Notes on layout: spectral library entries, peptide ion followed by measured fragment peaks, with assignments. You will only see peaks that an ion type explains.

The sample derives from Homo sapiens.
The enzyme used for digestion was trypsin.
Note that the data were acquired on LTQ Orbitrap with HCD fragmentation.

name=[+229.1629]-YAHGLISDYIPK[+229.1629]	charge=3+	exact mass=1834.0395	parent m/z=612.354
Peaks
* x 110.071 int 1919 ann imm(H)
* x 136.076 int 2089 ann imm(Y)
* x 143.118 int 261 ann int. GL-28
* x 171.113 int 189 ann int. GL
* x 195.088 int 143 ann int. HG
* x 201.123 int 209 ann int. IS
* x 230.170 int 2773 ann tag ion
* x 237.168 int 811 ann y2(2+)
* x 298.141 int 259 ann int. ISD-18
* x 301.169 int 4573 ann b3(2+)
* x 316.150 int 282 ann int. ISD
* x 329.679 int 9722 ann b4(2+)
* x 365.238 int 151 ann a1
* x 366.130 int 206 ann int. SDY
* x 376.276 int 2542 ann y1
* x 386.222 int 3057 ann b5(2+)
* x 393.234 int 648 ann b1
* x 436.276 int 330 ann a2
* x 442.764 int 712 ann b6(2+)
* x 455.317 int 124 ann y2-18
* x 464.271 int 2422 ann b2
* x 473.329 int 10000 ann y2
* x 477.275 int 410 ann b7-18(2+)
* x 486.280 int 286 ann b7(2+)
* x 534.788 int 852 ann b8-18(2+)
* x 543.793 int 1902 ann b8(2+)
* x 573.335 int 433 ann a3
* x 586.414 int 503 ann y3
* x 601.330 int 1119 ann b3
* x 658.352 int 2363 ann b4
* x 743.440 int 407 ann a5
* x 749.477 int 243 ann y4
* x 771.435 int 1191 ann b5
* x 856.526 int 144 ann a6
* x 884.521 int 141 ann b6
* x 951.536 int 231 ann y6
* x 1086.572 int 548 ann b8
$$$$
Est. probability: 0.99

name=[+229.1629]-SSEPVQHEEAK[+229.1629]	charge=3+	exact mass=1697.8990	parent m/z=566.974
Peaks
* x 110.071 int 10000 ann imm(H)
* x 230.170 int 6306 ann tag ion
* x 239.114 int 471 ann int. HE-28
* x 249.098 int 1323 ann int. HE-18
* x 267.109 int 849 ann int. HE
* x 317.202 int 625 ann b1
* x 376.276 int 2311 ann y1
* x 404.234 int 1195 ann b2
* x 421.733 int 937 ann y5(2+)
* x 447.313 int 2858 ann y2
* x 505.281 int 1140 ann a3
* x 515.269 int 341 ann b3-18
* x 533.277 int 9349 ann b3
* x 558.347 int 567 ann y3-18
* x 576.356 int 3401 ann y3
* x 630.330 int 2909 ann b4
* x 687.390 int 604 ann y4-18
* x 701.403 int 2009 ann a5
* x 705.399 int 3810 ann y4
* x 729.398 int 3338 ann b5
* x 829.461 int 922 ann a6
* x 842.458 int 1205 ann y5
* x 857.456 int 2214 ann b6
* x 953.487 int 410 ann y6-17
* x 976.510 int 681 ann b7-18
$$$$
Est. probability: 0.99

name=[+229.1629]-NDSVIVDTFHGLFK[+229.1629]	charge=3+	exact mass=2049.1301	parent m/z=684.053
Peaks
* x 110.071 int 10000 ann imm(H)
* x 120.081 int 3596 ann imm(F)
* x 167.093 int 284 ann int. HG-28
* x 185.165 int 191 ann int. VI-28
* x 195.088 int 1191 ann int. HG
* x 213.160 int 183 ann int. VI
* x 215.103 int 358 ann int. VD
* x 217.082 int 168 ann int. DT
* x 230.170 int 2313 ann tag ion
* x 257.140 int 222 ann int. FH-28
* x 285.135 int 374 ann int. FH
* x 308.172 int 340 ann int. HGL
* x 328.187 int 240 ann int. IVD
* x 342.156 int 210 ann int. FHG
* x 344.213 int 356 ann b1
* x 376.276 int 2053 ann y1
* x 415.758 int 1030 ann y5(2+)
* x 455.240 int 160 ann int. FHGL
* x 459.241 int 1417 ann b2
* x 518.278 int 172 ann a3
* x 523.345 int 2783 ann y2
* x 528.259 int 224 ann b3-18
* x 546.273 int 1940 ann b3
* x 617.346 int 1185 ann a4
* x 627.331 int 366 ann b4-18
* x 636.429 int 1432 ann y3
* x 645.341 int 5127 ann b4
* x 693.450 int 5640 ann y4
* x 707.863 int 235 ann b11(2+)
* x 730.430 int 406 ann a5
* x 758.425 int 3984 ann b5
* x 830.509 int 1260 ann y5
* x 857.494 int 1026 ann b6
* x 972.521 int 2413 ann b7
* x 977.578 int 183 ann y6
* x 1045.574 int 155 ann a8
* x 1055.558 int 798 ann b8-18
* x 1073.569 int 816 ann b8
* x 1192.642 int 220 ann a9
* x 1193.651 int 267 ann y8
* x 1202.627 int 254 ann b9-18
* x 1220.638 int 316 ann b9
$$$$
Est. probability: 0.99

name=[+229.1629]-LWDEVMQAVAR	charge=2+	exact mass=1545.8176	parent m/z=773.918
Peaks
* x 112.087 int 574 ann imm(R-17)
* x 158.093 int 1212 ann y1-17
* x 159.091 int 549 ann imm(W)
* x 175.119 int 5098 ann y1
* x 229.130 int 641 ann y2-17
* x 230.170 int 10000 ann tag ion
* x 315.260 int 1643 ann a1
* x 343.255 int 2216 ann b1
* x 475.183 int 1593 ann int. DEVM
* x 644.360 int 1770 ann b3
* x 872.473 int 2724 ann b5
* x 903.474 int 2618 ann y8
* x 1003.512 int 1096 ann b6
* x 1018.493 int 819 ann y9
* x 1131.572 int 655 ann b7
* x 1204.578 int 1893 ann y10
$$$$
Est. probability: 0.99